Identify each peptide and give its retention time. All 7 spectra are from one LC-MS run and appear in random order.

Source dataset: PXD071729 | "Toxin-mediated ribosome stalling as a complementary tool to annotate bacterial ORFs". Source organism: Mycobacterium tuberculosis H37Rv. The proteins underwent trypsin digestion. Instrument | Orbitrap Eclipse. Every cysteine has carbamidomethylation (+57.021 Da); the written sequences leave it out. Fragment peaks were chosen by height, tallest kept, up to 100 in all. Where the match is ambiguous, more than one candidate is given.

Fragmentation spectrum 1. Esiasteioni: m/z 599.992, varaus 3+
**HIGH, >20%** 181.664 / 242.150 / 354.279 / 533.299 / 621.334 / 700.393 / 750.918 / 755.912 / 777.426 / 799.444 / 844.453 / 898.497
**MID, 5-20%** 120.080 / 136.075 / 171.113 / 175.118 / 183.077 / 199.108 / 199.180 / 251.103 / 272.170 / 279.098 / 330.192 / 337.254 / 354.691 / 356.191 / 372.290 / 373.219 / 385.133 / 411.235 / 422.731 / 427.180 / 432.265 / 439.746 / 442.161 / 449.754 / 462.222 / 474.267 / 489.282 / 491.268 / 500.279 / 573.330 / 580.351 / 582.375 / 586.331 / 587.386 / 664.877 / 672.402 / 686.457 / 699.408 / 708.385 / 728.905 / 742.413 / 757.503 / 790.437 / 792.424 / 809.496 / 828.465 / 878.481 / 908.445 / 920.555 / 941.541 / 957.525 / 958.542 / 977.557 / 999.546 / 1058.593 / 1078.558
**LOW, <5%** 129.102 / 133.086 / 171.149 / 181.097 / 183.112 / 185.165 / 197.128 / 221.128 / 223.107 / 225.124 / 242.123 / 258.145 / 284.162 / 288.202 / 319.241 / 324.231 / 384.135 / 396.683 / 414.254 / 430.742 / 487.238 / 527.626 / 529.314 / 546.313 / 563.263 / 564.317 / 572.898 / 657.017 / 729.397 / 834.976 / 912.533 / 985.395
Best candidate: (ac)-SAPTANRPAIGVFTPTR
Estimated confidence: near certain, 99%
Peak identities: 175.118 = y1+; 373.219 = y3+; 474.267 = y4+; 621.334 = y5+; 777.426 = y7+; 1058.593 = y10+; 664.877 = y12++; 700.393 = y13++; 750.918 = y14++; 799.444 = y15++; 533.299 = y15+++; 1078.558 = b11+; 356.191 = y3-NH3+; 790.437 = y15-H2O++; 183.077 = b2-H2O+; 242.150 = internal-AIG; 120.080 = imm. F
Recorded at 126.2 min

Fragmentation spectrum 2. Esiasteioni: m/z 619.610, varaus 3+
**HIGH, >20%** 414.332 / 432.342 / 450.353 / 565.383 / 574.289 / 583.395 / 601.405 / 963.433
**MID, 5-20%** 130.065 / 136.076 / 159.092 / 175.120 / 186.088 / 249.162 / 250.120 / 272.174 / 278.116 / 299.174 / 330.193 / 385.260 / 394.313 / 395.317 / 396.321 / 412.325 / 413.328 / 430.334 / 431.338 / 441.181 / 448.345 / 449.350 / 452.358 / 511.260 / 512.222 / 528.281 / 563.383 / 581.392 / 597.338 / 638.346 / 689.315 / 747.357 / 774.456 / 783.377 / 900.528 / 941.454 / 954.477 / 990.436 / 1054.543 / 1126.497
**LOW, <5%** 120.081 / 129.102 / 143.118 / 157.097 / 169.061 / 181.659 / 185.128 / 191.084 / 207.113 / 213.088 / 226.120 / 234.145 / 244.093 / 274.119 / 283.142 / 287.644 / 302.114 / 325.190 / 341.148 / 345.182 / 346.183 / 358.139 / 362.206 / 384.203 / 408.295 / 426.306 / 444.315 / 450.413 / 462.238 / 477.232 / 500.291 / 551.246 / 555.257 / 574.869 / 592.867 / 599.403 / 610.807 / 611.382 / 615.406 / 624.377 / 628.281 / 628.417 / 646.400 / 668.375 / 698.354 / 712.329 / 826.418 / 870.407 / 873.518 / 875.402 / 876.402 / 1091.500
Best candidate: NYYALGGQDWDPDQSK
Estimated confidence: near certain, 99%
Peak identities: 234.145 = y2+; 362.206 = y3+; 477.232 = y4+; 574.289 = y5+; 287.644 = y5++; 689.315 = y6+; 875.402 = y7+; 990.436 = y8+; 278.116 = b2+; 441.181 = b3+; 512.222 = b4+; 129.102 = y1-H2O+; 345.182 = y3-NH3+; 250.120 = a2+; 136.076 = imm. Y; 159.092 = imm. W
Recorded at 116.6 min

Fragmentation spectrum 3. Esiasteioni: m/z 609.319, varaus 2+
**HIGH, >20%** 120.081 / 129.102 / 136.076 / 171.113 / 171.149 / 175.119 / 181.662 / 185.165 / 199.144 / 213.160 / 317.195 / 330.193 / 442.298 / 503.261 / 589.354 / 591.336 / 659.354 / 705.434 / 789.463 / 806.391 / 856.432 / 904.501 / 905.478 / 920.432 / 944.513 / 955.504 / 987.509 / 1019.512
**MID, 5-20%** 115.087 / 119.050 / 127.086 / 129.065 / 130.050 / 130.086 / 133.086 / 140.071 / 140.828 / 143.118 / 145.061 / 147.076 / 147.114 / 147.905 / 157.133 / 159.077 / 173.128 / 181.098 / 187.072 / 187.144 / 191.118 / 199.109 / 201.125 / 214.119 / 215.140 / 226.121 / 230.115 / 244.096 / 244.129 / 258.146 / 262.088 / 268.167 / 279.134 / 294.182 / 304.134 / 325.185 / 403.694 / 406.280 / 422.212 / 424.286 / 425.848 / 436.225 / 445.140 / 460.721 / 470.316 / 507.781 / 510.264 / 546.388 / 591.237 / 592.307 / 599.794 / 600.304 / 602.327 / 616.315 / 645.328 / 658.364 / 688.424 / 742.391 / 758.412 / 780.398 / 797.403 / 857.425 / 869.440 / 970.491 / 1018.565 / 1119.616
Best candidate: VVVNM(ox)GVGEAAR
Estimated confidence: near certain, 99%
Peak identities: 175.119 = y1+; 317.195 = y3+; 503.261 = y5+; 602.327 = y6+; 659.354 = y7+; 806.391 = y8+; 403.694 = y8++; 920.432 = y9+; 460.721 = y9++; 1019.512 = y10+; 199.144 = b2+; 616.315 = b6+; 742.391 = y8-CH4SO+; 856.432 = y9-CH4SO+; 955.504 = y10-CH4SO+; 171.149 = a2+; 600.304 = prec-H2O++; 214.119 = internal-GVG; 304.134 = internal-M(ox)GV
Recorded at 114.0 min

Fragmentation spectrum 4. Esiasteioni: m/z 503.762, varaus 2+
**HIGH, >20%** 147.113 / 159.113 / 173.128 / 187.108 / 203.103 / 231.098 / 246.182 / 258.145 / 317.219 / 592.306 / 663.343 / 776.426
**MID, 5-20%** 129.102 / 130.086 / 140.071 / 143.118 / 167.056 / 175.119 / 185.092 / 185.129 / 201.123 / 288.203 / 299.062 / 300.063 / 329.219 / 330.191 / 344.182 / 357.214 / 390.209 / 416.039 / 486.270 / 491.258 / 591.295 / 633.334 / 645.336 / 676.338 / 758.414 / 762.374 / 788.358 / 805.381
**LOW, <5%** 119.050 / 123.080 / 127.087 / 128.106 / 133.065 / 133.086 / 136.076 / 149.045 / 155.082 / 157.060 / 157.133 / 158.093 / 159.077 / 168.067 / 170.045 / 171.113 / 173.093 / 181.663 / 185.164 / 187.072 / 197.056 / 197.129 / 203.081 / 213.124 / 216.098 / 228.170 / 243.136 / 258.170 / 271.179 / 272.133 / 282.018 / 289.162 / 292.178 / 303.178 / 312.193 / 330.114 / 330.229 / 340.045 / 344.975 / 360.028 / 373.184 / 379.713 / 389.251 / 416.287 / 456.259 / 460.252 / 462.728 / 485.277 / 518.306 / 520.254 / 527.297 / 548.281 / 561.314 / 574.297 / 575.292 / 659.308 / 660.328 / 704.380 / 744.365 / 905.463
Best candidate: TEIATTSGAR
Estimated confidence: near certain, 99%
Peak identities: 175.119 = y1+; 303.178 = y3+; 390.209 = y4+; 491.258 = y5+; 592.306 = y6+; 663.343 = y7+; 776.426 = y8+; 905.463 = y9+; 231.098 = b2+; 344.182 = b3+; 158.093 = y1-NH3+; 373.184 = y4-NH3+; 574.297 = y6-H2O+; 645.336 = y7-H2O+; 758.414 = y8-H2O+; 379.713 = y8-H2O++; 203.103 = a2+; 216.098 = internal-SGA
Recorded at 77.2 min

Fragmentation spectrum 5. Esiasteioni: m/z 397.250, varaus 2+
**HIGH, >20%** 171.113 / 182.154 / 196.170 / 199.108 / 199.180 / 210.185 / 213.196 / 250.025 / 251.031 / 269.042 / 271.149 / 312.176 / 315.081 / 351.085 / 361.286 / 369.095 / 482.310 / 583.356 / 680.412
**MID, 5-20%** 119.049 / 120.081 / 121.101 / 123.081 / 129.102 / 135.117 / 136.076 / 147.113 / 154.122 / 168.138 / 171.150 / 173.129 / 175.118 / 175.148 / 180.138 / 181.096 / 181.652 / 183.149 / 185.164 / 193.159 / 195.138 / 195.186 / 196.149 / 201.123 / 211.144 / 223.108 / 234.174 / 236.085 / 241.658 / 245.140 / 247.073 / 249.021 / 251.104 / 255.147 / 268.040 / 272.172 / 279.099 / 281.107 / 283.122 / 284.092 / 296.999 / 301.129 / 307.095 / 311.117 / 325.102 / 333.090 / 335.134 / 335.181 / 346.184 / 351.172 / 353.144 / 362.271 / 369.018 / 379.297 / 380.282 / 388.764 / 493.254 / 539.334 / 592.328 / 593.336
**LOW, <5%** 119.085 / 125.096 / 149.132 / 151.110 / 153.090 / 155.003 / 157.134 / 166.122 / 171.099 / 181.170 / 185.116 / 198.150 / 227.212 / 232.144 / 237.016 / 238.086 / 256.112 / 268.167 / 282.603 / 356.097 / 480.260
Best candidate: IPTPIPR
Estimated confidence: very likely, 95%
Peak identities: 175.118 = y1+; 272.172 = y2+; 482.310 = y4+; 241.658 = y4++; 583.356 = y5+; 680.412 = y6+; 211.144 = b2+; 255.147 = y2-NH3+; 183.149 = a2+
Recorded at 124.8 min

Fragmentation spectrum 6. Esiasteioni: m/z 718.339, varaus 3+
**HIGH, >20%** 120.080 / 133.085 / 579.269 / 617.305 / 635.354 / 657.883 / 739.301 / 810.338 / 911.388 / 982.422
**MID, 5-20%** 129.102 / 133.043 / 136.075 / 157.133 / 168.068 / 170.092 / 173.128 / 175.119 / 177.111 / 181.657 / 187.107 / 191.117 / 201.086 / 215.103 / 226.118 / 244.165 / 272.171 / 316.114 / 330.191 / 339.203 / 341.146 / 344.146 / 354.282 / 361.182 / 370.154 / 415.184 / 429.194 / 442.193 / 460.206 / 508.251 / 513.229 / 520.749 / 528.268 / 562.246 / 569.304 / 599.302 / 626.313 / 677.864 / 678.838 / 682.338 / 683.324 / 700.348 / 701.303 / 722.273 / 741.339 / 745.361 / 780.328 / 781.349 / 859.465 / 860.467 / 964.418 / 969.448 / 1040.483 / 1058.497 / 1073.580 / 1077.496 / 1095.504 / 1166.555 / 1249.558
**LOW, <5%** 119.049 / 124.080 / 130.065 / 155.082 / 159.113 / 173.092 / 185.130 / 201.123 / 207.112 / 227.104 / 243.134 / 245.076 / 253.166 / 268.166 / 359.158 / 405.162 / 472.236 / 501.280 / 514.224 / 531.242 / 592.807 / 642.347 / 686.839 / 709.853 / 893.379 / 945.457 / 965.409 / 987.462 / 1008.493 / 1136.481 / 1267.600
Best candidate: VDEALATDATAIATACPFCR
Estimated confidence: near certain, 99%
Peak identities: 175.119 = y1+; 579.269 = y4+; 739.301 = y5+; 370.154 = y5++; 810.338 = y6+; 911.388 = y7+; 982.422 = y8+; 1095.504 = y9+; 1166.555 = y10+; 1267.600 = y11+; 215.103 = b2+; 344.146 = b3+; 415.184 = b4+; 528.268 = b5+; 599.302 = b6+; 700.348 = b7+; 987.462 = b10+; 1058.497 = b11+; 562.246 = y4-NH3+; 722.273 = y5-NH3+; 893.379 = y7-H2O+; 964.418 = y8-H2O+; 965.409 = y8-NH3+; 1077.496 = y9-H2O+; 682.338 = b7-H2O+; 969.448 = b10-H2O+; 1040.483 = b11-H2O+; 187.107 = a2+; 316.114 = internal-DEA; 359.158 = internal-ATDA; 405.162 = internal-CPF; 429.194 = internal-DEAL; 120.080 = imm. F; 133.043 = imm. C(cam)
Recorded at 129.6 min

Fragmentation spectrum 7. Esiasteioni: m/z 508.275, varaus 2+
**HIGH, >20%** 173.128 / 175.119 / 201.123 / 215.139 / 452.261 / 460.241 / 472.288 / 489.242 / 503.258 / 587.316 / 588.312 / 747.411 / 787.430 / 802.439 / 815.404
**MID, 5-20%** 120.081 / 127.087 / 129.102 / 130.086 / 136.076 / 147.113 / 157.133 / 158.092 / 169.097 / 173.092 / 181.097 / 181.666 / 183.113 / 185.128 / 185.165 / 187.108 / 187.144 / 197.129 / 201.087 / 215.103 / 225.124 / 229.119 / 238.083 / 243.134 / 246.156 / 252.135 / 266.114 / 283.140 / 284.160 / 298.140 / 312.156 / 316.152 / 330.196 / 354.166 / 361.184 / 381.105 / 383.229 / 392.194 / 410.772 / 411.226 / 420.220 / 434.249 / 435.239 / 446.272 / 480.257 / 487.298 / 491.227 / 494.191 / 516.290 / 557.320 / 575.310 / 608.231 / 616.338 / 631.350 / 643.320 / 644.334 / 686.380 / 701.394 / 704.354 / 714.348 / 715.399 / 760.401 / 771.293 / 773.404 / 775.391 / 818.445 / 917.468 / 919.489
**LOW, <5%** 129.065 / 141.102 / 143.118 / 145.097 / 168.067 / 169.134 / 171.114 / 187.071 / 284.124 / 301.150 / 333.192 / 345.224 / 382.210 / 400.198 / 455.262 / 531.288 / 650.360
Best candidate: DITVDPVTR
Estimated confidence: near certain, 99%
Peak identities: 175.119 = y1+; 472.288 = y4+; 587.316 = y5+; 686.380 = y6+; 787.430 = y7+; 229.119 = b2+; 158.092 = y1-NH3+; 455.262 = y4-NH3+; 312.156 = b3-H2O+; 411.226 = b4-H2O+; 201.123 = a2+
Likely co-fragmented peptide: VDTLVGAGER/2 at m/z 508.77, with 215.103 = b2+; 316.152 = b3+; 361.184 = y3+; 489.242 = y5+; 588.312 = y6+; 701.394 = y7+; 802.439 = y8+; 917.468 = y9+
Recorded at 105.6 min